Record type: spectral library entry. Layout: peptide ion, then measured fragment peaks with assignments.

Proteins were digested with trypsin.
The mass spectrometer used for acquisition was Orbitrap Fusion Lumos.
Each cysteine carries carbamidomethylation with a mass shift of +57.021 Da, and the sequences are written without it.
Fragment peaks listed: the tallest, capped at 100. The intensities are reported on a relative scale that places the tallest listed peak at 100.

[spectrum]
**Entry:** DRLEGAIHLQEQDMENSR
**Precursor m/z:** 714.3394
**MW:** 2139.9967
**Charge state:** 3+
Peak m/z;abundance;assignment
101.07;1;Imm-Q
110.07;56;Imm-H
131.12;1;
158.09;1;y1-NH3
166.06;2;
175.12;4;y1
223.16;3;IH-CO internal
225.12;1;
242.15;3;LQ internal
251.15;5;IH internal
255.11;6;b2-NH3
258.11;1;QE internal
262.15;3;y2
272.14;2;b2
359.17;2;y3-NH3
369.14;1;
376.19;8;y3
379.21;2;HLQ internal
484.17;2;
505.24;5;y4
508.25;1;HLQE internal
514.26;4;b4
571.28;1;b5
612.38;2;
614.33;4;a6
617.83;1;
621.33;1;
625.29;2;
636.28;26;y5
640.37;4;
641.36;1;
642.32;23;b6
708.34;3;precursor-H2O 3+
727.41;33;a7
734.29;1;
738.38;1;b7-NH3
751.30;16;y6
755.40;100;b7
777.43;5;
777.44;2;
814.38;2;y14 2+
848.47;5;
861.35;2;y7-H2O
862.33;6;y7-NH3
864.47;21;a8
875.42;1;
879.36;24;y7
890.52;1;
892.46;92;b8
977.55;9;a9
990.40;3;y8-H2O
991.39;4;y8-NH3
1005.55;21;b9
1008.40;43;y8
1018.57;2;
1022.57;6;
1101.42;4;
1105.61;4;a10
1116.58;2;b10-NH3
1118.45;8;y9-H2O
1119.44;22;y9-NH3
1121.43;3;
1133.60;20;b10
1136.46;44;y9
1147.44;2;
1147.62;1;
1214.51;1;
1214.53;2;
1217.64;1;
1232.52;2;y10-NH3
1244.64;2;b11-H2O
1249.55;30;y10
1262.65;14;b11
1369.58;3;y11-NH3
1373.68;2;b12-NH3
1386.60;14;y11
1390.70;6;b12
1488.71;3;b13-NH3
1505.74;13;b13
1637.76;1;
1765.81;3;b15
1869.88;4;y16
2008.95;5;y17-NH3
2025.97;16;y17
2106.97;3;
2123.98;31;
2141.00;96;precursor
ID confidence: almost certain, 99%

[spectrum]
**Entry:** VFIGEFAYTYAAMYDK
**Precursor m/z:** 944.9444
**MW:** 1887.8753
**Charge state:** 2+
Peak m/z;abundance;assignment
102.05;3;Imm-E
104.05;3;Imm-M
120.08;64;Imm-F
129.10;6;y1-H2O
130.09;3;y1-NH3
136.08;13;Imm-Y
143.12;2;IG-CO internal
147.11;10;y1
171.11;11;IG internal
175.09;2;AM-CO internal
187.07;8;GE internal
203.08;3;AM internal
219.11;5;FA internal
219.15;100;a2
226.12;2;
233.16;19;FI-CO internal
235.11;5;AY internal
237.12;4;YT-CO internal
244.13;3;y2-H2O
247.14;84;b2
249.12;3;EF-CO internal
261.16;9;FI internal
262.14;25;y2
265.12;7;YT internal
277.12;7;EF internal
286.14;8;
300.15;18;IGE internal
303.17;5;
306.14;9;YAA internal
318.14;5;AYT-H2O internal
318.18;10;FIG internal
331.17;4;
334.14;25;GEF internal
336.15;14;AYT internal
349.19;4;
377.18;4;
382.17;4;FAY internal
389.18;6;
402.20;7;
405.17;13;
407.19;17;y3-H2O
417.25;6;b4
419.23;5;
425.20;38;y3
433.21;8;
437.18;5;YAAM internal
447.22;10;FIGE internal
465.21;5;
473.23;3;
478.23;3;
481.21;5;
483.22;3;FAYT internal
499.22;7;AYTY internal
501.27;4;
520.22;5;
525.23;5;
538.23;6;y4-H2O
542.26;4;
552.24;9;
556.24;40;y4
568.24;6;
570.25;10;
580.27;3;
594.27;4;
607.29;3;
609.27;3;y5-H2O
623.28;8;
625.29;3;
627.28;43;y5
641.29;8;
651.28;5;
669.29;5;
683.29;7;
698.32;36;y6
700.31;3;
701.29;5;
715.29;3;
717.32;2;
722.31;2;
754.33;4;
764.37;3;
770.35;4;
788.36;3;
814.34;3;
861.38;30;y7
885.38;4;
901.39;2;
903.39;3;
956.41;5;
962.43;33;y8
964.42;2;
974.42;4;
1087.48;2;
1125.49;37;y9
1196.53;29;y10
1343.59;19;y11
1345.57;3;
1472.64;6;y12
1529.66;24;y13
1643.76;4;
ID confidence: almost certain, 99%

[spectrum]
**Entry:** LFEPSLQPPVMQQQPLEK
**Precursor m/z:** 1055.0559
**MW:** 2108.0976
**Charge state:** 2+
Peak m/z;abundance;assignment
101.07;1;Imm-Q
120.08;6;Imm-F
147.11;2;y1
157.10;3;PS-CO internal
167.08;5;PS-H2O internal
169.13;2;PV-CO internal
173.13;4;SL-CO internal
183.15;2;PL-CO internal
185.09;9;PS internal
197.13;2;PV internal
201.12;3;SL internal
208.11;2;
209.09;3;
211.14;1;PL internal
233.16;12;a2
242.15;4;LQ internal
243.13;1;LE internal
257.12;2;QQ internal
258.15;3;y2-H2O
261.16;11;b2
276.16;3;y2
277.12;7;FE internal
280.16;13;PSL-H2O internal
294.18;5;PPV internal
296.12;4;
298.18;12;PSL internal
315.20;12;
329.18;2;SLQ internal
339.16;1;
340.19;3;PLE internal
363.20;3;
374.17;2;FEP internal
377.22;2;
381.21;5;
390.20;6;b3
398.24;4;
405.21;5;
408.22;3;
409.21;4;
425.22;5;PPVM internal
426.23;26;PSLQ internal
442.26;2;
456.22;2;PVMQ internal
458.26;2;
486.29;21;y4
511.32;2;
516.22;2;MQQQ internal
518.26;2;
523.29;2;PSLQP internal
536.26;8;
539.32;2;
553.28;7;PPVMQ internal
555.28;2;
556.28;2;b5-H2O
570.30;2;
574.28;2;b5
584.28;2;PVMQQ internal
596.34;3;y5-H2O
597.33;6;y5-NH3
599.31;2;y10 2+
601.31;1;
614.35;2;y5
641.37;1;
664.31;2;
668.37;2;
669.36;2;b6-H2O
681.34;10;PPVMQQ internal
686.38;1;
687.37;2;b6
698.36;9;
702.35;2;
712.34;3;PVMQQQ internal
724.38;1;
725.38;3;y6-NH3
742.41;3;y6
781.40;5;
787.44;1;a7
792.37;4;
797.41;2;b7-H2O
809.40;29;
815.42;2;b7
852.45;1;y7-H2O
853.44;3;y7-NH3
870.46;5;y7
906.45;1;
991.54;1;
1001.51;9;y8
1019.54;4;
1100.56;2;y9
1120.58;1;
1148.57;9;
1166.58;2;
1197.63;9;y10
1259.65;2;
1276.66;9;y11-H2O
1294.68;100;y11
1405.71;10;y12-NH3
1422.73;1;y12
1719.92;1;y15
ID confidence: almost certain, 99%

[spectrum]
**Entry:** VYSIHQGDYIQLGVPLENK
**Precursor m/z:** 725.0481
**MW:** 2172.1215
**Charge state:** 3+
Peak m/z;abundance;assignment
101.07;8;Imm-Q
110.07;7;Imm-H
120.08;3;
127.09;2;
129.10;11;y1-H2O
136.08;23;Imm-Y
147.11;4;y1
157.13;3;
159.09;3;
175.12;2;
183.15;7;PL-CO internal
185.13;5;
197.13;2;VP internal
201.10;2;
211.14;8;PL internal
214.15;3;IQ-CO internal
216.11;2;
217.13;8;
226.12;3;
229.10;2;
235.14;10;a2
242.15;6;IQ internal
244.13;2;y2-NH3
245.13;4;b2-H2O
251.15;3;IH internal
261.16;14;y2
263.14;5;b2
300.67;4;y5 2+
301.19;3;
316.16;3;
340.19;13;PLE internal
353.22;2;
355.16;2;
372.19;8;y3-H2O
373.18;2;y3-NH3
378.11;5;
389.13;9;
390.20;11;y3
438.17;4;HQGD internal
454.23;7;PLEN internal
455.21;6;
466.24;3;SIHQ internal
472.24;5;
503.28;4;y4
532.25;2;
544.30;3;
547.82;6;
559.26;2;
572.31;3;
574.79;3;
582.32;4;y5-H2O
583.31;11;y5-NH3
600.33;100;y5
631.27;3;
638.29;4;
653.32;2;
692.40;3;
693.41;3;
699.41;6;y6
707.38;2;
714.32;3;
728.37;8;b6
738.39;3;
756.42;36;y7
778.41;2;
785.39;2;b7
801.36;8;
829.46;3;
830.49;4;
831.47;3;
842.38;2;
869.51;22;y8
892.44;3;
900.42;28;b8
947.48;22;y17-NH3 2+
958.54;3;
964.43;4;
965.42;3;
979.56;6;y9-H2O
980.54;9;y9-NH3
997.58;15;
1007.48;3;
1013.50;2;
1029.51;2;
1035.49;24;a9
1042.49;8;
1045.49;3;
1046.46;2;b9-NH3
1063.48;55;b9
1077.49;3;
1094.63;3;
1095.65;2;
1148.56;2;
1149.55;2;
1176.56;22;b10
1205.56;2;
1206.57;7;
1304.62;11;b11
1306.63;2;
1449.71;21;
ID confidence: almost certain, 99%